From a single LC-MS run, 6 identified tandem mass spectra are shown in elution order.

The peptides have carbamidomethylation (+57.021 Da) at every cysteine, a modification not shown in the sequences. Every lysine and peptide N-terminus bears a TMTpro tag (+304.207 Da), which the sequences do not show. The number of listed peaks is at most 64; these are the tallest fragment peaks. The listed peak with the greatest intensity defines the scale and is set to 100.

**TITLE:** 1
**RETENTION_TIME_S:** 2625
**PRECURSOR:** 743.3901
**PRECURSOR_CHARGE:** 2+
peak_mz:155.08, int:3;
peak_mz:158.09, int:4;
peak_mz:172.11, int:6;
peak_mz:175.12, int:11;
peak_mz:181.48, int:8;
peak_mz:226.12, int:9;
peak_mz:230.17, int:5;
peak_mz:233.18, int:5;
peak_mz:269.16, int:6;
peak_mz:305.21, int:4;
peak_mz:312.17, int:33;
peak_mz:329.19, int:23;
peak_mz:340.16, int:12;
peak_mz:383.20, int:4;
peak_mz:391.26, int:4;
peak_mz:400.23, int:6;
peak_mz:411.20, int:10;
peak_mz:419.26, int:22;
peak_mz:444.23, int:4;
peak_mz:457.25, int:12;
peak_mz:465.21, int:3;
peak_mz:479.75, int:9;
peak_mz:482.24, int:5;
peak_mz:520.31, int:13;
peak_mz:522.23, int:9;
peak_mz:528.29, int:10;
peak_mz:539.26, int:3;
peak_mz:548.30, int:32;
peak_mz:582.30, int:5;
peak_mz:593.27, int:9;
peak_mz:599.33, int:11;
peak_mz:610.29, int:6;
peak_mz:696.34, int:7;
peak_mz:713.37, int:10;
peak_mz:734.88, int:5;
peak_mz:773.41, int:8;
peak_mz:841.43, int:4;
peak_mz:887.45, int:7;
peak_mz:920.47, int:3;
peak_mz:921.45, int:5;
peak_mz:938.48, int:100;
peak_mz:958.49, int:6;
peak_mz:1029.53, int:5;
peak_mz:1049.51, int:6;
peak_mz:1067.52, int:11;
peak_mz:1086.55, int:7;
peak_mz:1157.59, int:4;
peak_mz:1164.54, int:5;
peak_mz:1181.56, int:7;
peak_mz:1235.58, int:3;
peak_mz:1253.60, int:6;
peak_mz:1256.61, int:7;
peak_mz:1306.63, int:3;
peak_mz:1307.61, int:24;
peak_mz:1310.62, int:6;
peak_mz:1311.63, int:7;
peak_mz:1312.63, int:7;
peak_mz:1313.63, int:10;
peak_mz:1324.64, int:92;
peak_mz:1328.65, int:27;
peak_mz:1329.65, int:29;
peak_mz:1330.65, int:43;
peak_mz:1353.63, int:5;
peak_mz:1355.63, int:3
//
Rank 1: NEPQNAAGAPGR (almost certain)
PTMs: only the fixed ones; Calculated monoisotopic mass: 1484.7656 Da; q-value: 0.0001; Order not shown by the fragments: P10-G11
Peak labels: [(155.08, "int PG"), (158.09, "y1-NH3+"), (175.12, "y1+"), (226.12, "int PQ"), (305.21, "tag ion"), (312.17, "y3-NH3+"), (329.19, "y3+"), (340.16, "int PQN"), (383.20, "y4-NH3+"), (391.26, "a1+"), (400.23, "y4+"), (411.20, "int PQNA"), (419.26, "b1+"), (457.25, "y5+"), (482.24, "int PQNAA"), (520.31, "a2+"), (528.29, "y6+"), (539.26, "int PQNAAG"), (548.30, "b2+"), (582.30, "y7-NH3+"), (599.33, "y7+"), (696.34, "y8-NH3+"), (713.37, "y8+"), (734.88, "prec-NH3++"), (773.41, "b4+"), (841.43, "y9+"), (887.45, "b5+"), (921.45, "y10-NH3+"), (938.48, "y10+"), (958.49, "b6+"), (1029.53, "b7+"), (1049.51, "y11-H2O+"), (1067.52, "y11+"), (1086.55, "b8+"), (1157.59, "b9+")]

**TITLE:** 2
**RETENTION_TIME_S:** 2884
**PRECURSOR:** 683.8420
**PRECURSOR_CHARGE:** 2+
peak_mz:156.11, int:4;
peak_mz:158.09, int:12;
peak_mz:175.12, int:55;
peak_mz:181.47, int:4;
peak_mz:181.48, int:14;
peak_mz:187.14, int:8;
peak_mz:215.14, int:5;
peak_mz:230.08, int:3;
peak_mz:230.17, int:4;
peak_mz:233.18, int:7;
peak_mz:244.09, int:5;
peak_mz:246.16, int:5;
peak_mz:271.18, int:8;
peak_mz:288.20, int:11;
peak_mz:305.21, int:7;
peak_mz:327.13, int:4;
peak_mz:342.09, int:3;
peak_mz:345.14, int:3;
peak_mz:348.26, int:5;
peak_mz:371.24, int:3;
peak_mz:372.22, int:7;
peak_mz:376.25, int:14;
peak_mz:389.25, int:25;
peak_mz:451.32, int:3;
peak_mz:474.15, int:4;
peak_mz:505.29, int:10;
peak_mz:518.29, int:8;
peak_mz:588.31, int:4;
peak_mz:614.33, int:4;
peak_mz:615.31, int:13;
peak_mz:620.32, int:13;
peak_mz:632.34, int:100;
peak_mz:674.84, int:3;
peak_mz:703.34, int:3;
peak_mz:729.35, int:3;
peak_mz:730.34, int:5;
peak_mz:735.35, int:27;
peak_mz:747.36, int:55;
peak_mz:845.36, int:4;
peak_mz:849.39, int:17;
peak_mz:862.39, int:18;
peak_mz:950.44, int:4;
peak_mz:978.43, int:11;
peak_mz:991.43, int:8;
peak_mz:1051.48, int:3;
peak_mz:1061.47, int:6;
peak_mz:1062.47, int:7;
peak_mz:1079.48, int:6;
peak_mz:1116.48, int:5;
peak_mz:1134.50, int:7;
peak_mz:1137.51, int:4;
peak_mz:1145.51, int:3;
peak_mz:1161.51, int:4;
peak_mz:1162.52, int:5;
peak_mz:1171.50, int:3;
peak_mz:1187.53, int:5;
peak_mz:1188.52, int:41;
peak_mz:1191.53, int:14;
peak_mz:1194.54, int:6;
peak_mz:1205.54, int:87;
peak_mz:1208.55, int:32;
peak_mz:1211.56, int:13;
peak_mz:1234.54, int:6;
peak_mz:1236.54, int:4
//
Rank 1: AEDDNETLR (almost certain)
PTMs: only the fixed ones; Calculated monoisotopic mass: 1365.6697 Da; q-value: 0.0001; Order not shown by the fragments: none
Peak labels: [(158.09, "y1-NH3+"), (175.12, "y1+"), (187.14, "int TL-CO"), (215.14, "int TL"), (230.08, "int DN"), (244.09, "int NE"), (271.18, "y2-NH3+"), (288.20, "y2+"), (305.21, "tag ion"), (327.13, "int NET-H2O"), (345.14, "int NET"), (348.26, "a1+"), (371.24, "y3-H2O+"), (372.22, "y3-NH3+"), (376.25, "b1+"), (389.25, "y3+"), (474.15, "int EDDN"), (505.29, "b2+"), (518.29, "y4+"), (614.33, "y5-H2O+"), (615.31, "y5-NH3+"), (620.32, "b3+"), (632.34, "y5+"), (674.84, "prec-H2O++"), (729.35, "y6-H2O+"), (730.34, "y6-NH3+"), (735.35, "b4+"), (747.36, "y6+"), (845.36, "y7-NH3+"), (849.39, "b5+"), (862.39, "y7+"), (950.44, "a6+"), (978.43, "b6+"), (991.43, "y8+"), (1051.48, "a7+"), (1061.47, "b7-H2O+"), (1062.47, "b7-H2O+ iso1"), (1079.48, "b7+")]

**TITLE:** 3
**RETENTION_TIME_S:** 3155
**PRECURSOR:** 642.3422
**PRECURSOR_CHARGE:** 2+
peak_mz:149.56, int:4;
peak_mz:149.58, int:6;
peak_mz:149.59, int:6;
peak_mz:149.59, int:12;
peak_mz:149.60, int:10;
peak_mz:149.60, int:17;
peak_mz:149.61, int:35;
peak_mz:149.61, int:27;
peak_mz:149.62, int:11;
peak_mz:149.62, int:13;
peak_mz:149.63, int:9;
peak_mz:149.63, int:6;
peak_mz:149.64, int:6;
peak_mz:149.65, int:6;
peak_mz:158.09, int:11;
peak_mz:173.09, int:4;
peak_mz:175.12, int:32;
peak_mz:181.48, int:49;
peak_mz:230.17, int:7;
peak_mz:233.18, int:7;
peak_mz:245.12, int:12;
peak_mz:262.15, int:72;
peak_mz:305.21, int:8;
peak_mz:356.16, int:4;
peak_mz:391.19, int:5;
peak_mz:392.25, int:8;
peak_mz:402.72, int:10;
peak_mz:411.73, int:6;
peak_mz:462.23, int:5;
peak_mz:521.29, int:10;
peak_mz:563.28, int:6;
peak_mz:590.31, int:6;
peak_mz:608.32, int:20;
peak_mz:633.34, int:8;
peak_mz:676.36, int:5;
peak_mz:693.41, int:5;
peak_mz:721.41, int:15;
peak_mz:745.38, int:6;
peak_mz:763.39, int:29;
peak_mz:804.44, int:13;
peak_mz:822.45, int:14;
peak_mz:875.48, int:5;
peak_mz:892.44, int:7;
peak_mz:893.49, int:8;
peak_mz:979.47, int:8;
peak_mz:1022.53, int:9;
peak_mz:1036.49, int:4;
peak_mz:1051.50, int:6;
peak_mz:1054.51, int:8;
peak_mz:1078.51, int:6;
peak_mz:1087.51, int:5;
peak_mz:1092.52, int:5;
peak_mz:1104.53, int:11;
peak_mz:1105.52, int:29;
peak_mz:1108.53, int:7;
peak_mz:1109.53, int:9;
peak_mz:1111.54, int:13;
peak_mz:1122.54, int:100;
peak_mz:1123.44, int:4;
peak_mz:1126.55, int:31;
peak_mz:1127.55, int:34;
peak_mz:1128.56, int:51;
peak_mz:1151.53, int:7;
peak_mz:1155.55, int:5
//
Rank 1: SESLTAESR (almost certain)
PTMs: only the fixed ones; Calculated monoisotopic mass: 1282.6689 Da; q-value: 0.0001; Order not shown by the fragments: none
Peak labels: [(158.09, "y1-NH3+"), (175.12, "y1+"), (245.12, "y2-NH3+"), (262.15, "y2+"), (305.21, "tag ion"), (391.19, "y3+"), (392.25, "b1+"), (462.23, "y4+"), (521.29, "b2+"), (563.28, "y5+"), (590.31, "b3-H2O+"), (608.32, "b3+"), (633.34, "prec-H2O++"), (676.36, "y6+"), (693.41, "a4+"), (721.41, "b4+"), (745.38, "y7-H2O+"), (763.39, "y7+"), (804.44, "b5-H2O+"), (822.45, "b5+"), (875.48, "b6-H2O+"), (892.44, "y8+"), (893.49, "b6+"), (1022.53, "b7+")]

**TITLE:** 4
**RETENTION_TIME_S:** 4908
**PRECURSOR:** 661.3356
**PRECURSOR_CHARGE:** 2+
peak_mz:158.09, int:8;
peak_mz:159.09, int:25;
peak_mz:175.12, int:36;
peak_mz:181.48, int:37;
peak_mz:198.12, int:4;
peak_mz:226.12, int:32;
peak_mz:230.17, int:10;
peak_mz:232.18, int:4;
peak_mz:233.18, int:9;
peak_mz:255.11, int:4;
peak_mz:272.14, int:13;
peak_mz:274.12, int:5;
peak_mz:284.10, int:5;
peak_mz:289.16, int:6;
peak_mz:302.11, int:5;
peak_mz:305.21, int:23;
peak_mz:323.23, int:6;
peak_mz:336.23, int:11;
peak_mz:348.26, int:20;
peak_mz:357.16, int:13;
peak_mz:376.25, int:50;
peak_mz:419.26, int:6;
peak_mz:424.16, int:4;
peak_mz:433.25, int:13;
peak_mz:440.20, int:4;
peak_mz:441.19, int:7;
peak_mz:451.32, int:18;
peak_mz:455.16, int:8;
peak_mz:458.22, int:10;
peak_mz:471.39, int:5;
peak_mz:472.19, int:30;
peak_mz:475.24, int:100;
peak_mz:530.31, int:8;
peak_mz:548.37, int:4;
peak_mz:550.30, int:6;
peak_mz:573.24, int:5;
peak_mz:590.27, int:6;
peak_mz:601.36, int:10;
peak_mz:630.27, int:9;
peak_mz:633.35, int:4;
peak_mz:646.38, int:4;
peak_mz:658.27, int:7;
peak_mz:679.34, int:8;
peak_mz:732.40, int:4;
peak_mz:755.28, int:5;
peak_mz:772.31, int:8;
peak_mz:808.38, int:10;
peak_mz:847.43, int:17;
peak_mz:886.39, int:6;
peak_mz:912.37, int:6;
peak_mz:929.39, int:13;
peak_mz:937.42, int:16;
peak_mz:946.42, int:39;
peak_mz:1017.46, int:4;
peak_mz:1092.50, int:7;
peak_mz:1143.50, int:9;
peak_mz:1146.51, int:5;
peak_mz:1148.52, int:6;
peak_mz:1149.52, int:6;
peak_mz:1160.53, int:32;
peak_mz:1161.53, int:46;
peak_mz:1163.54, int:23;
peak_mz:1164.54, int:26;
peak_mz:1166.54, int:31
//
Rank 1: APQMDWNR (almost certain)
PTMs: only the fixed ones; Calculated monoisotopic mass: 1320.6569 Da; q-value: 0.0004; Order not shown by the fragments: P2-Q3
Peak labels: [(158.09, "y1-NH3+"), (159.09, "Imm-W"), (175.12, "y1+"), (272.14, "y2-NH3+"), (289.16, "y2+"), (305.21, "tag ion"), (348.26, "a1+"), (357.16, "int PQM"), (376.25, "b1+"), (458.22, "y3-NH3+"), (472.19, "int PQMD"), (475.24, "y3+"), (573.24, "y4-NH3+"), (590.27, "y4+"), (601.36, "b3+"), (658.27, "int PQMDW"), (732.40, "b4+"), (772.31, "int PQMDWN"), (847.43, "b5+"), (929.39, "y7-NH3+"), (946.42, "y7+")]

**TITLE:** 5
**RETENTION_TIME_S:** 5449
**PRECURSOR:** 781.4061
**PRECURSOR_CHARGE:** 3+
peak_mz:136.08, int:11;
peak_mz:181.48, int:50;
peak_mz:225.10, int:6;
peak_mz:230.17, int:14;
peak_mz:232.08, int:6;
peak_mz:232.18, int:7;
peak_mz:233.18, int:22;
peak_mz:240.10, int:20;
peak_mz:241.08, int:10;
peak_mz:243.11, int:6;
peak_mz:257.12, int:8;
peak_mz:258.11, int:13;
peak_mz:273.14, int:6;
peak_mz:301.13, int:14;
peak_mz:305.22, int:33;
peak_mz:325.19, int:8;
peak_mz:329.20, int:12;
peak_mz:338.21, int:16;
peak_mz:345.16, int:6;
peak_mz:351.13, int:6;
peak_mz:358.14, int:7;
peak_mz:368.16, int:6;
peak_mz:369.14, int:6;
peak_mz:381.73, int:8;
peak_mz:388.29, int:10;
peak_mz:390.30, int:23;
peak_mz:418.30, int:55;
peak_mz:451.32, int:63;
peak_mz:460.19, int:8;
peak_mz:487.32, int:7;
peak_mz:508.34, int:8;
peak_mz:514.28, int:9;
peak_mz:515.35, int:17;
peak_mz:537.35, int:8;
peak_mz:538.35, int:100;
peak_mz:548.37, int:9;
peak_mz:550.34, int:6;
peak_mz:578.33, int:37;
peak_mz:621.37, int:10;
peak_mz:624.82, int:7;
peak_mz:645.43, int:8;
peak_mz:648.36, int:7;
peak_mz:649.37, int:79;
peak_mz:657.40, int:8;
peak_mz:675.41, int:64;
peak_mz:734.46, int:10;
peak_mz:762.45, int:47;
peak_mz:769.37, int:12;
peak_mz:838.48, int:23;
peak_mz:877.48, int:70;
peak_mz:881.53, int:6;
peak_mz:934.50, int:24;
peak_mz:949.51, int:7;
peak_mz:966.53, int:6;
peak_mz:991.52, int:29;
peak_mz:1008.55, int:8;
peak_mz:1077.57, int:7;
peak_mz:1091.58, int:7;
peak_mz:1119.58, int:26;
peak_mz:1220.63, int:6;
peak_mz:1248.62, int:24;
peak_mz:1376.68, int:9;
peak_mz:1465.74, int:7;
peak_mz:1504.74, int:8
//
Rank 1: LCALDGGQEQQYHSK (almost certain)
PTMs: only the fixed ones; Calculated monoisotopic mass: 2341.1982 Da; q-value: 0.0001; Order not shown by the fragments: none
Peak labels: [(136.08, "Imm-Y"), (225.10, "int HS"), (232.08, "int CA"), (240.10, "int QE-H2O"), (243.11, "int GGQ"), (257.12, "int QQ"), (258.11, "int QE"), (273.14, "int YH-CO"), (301.13, "int YH"), (305.22, "tag ion"), (329.20, "y3-H2O++"), (338.21, "y3++"), (345.16, "int CAL"), (358.14, "int DGGQ"), (390.30, "a1+"), (418.30, "b1+"), (451.32, "y1+"), (460.19, "int CALD"), (538.35, "y2+"), (550.34, "a2+"), (578.33, "b2+"), (621.37, "a3+"), (649.37, "b3+"), (657.40, "y3-H2O+"), (675.41, "y3+"), (734.46, "a4+"), (762.45, "b4+"), (838.48, "y4+"), (877.48, "b5+"), (934.50, "b6+"), (949.51, "y5-NH3+"), (966.53, "y5+"), (991.52, "b7+"), (1077.57, "y6-NH3+"), (1091.58, "a8+"), (1119.58, "b8+"), (1220.63, "a9+"), (1248.62, "b9+"), (1376.68, "b10+"), (1465.74, "y10+"), (1504.74, "b11+")]

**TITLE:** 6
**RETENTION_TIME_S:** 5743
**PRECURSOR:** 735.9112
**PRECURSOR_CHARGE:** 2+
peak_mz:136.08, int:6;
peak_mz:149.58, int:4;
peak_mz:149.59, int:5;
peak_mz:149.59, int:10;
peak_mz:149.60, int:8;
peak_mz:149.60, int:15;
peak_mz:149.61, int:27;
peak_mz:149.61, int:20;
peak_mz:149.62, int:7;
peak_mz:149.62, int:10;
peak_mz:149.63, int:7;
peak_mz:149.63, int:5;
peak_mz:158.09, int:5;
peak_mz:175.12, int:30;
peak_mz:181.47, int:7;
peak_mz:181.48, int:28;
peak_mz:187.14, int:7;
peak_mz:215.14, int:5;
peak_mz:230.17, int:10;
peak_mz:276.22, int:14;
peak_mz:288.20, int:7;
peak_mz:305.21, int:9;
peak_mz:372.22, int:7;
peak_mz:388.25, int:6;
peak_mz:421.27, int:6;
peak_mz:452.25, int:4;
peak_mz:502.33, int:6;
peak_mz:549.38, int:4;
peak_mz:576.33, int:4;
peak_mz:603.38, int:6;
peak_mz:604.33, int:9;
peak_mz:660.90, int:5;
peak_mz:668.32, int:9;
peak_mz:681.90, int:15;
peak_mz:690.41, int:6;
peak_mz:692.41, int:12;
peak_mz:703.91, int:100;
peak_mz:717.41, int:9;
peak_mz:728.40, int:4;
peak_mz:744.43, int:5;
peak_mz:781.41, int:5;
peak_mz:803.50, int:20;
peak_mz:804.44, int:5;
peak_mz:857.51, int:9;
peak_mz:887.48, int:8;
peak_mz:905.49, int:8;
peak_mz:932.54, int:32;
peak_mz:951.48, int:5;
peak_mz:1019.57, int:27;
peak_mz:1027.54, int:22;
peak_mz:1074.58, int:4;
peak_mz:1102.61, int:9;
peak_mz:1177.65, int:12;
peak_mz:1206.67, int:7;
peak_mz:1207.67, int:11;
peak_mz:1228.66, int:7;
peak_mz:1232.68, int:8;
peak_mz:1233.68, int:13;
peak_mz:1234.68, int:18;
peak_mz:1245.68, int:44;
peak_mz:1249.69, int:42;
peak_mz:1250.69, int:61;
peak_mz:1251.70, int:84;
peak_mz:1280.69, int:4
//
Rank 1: M(ox)SELSTITLR (almost certain)
PTMs: oxidation on M1; Calculated monoisotopic mass: 1469.8084 Da; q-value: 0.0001; Order not shown by the fragments: I7-T8
Peak labels: [(158.09, "y1-NH3+"), (175.12, "y1+"), (288.20, "y2+"), (305.21, "tag ion"), (372.22, "y3-NH3+"), (452.25, "b1+"), (502.33, "y4+"), (603.38, "y5+"), (604.33, "b3-CH4SO+"), (668.32, "b3+"), (690.41, "y6+"), (703.91, "prec-CH4SO++"), (717.41, "b4-CH4SO+"), (781.41, "b4+"), (803.50, "y7+"), (804.44, "b5-CH4SO+"), (905.49, "b6-CH4SO+"), (932.54, "y8+"), (951.48, "b6-H2O+"), (1019.57, "y9+")]

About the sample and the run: The study's record names Homo sapiens and Mus musculus. Sample details: run type: fraction series; material: hippocampus; tmt channels: wild type and Crbn knockout mice (4 each); fraction: 7. For digestion, trypsin was used. MS/MS on Orbitrap Eclipse, fragmentation by HCD.